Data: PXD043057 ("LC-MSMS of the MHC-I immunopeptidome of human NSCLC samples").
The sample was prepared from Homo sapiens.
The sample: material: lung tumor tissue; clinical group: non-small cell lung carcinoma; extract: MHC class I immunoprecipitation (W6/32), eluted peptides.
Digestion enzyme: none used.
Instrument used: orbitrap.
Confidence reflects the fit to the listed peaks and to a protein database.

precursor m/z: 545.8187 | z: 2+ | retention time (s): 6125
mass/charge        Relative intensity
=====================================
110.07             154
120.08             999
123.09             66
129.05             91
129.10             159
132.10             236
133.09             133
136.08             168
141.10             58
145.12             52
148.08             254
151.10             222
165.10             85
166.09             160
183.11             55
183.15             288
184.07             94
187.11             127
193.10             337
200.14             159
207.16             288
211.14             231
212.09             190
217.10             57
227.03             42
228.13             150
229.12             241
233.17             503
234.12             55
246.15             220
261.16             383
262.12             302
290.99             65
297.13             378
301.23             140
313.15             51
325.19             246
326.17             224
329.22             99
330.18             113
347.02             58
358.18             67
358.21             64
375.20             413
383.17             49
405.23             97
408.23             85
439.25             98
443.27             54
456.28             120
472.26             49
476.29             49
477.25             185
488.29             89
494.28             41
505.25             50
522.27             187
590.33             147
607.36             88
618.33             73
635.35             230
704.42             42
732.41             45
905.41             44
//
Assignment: FLFNLPLNI
Match probability: 99%
Next best: none
Modified residues: none
Molecular formula: C55H83N11O12
Matched intensity: 45%
Protein: Exocyst complex component 2 (EXOC2, Q96KP1)
Protein's organism: Homo sapiens
Observed mass: 1089.623 Da
Peak labels:
- 132.10: y1
- 246.15: y2
- 456.28: y4
- 261.16: b2
- 408.23: b3
- 522.27: b4
- 635.35: b5
- 732.41: b6
- 228.13: y2-H2O
- 229.12: y2-NH3
- 439.25: y4-NH3
- 505.25: b4-NH3
- 618.33: b5-NH3
- 233.17: a2
- 494.28: a4
- 607.36: a5
- 704.42: a6
- 325.19: int(NLP)
- 375.20: int(LFN)
- 472.26: int(FNLP)
- 488.29: int(LFNL)
- 120.08: imm. F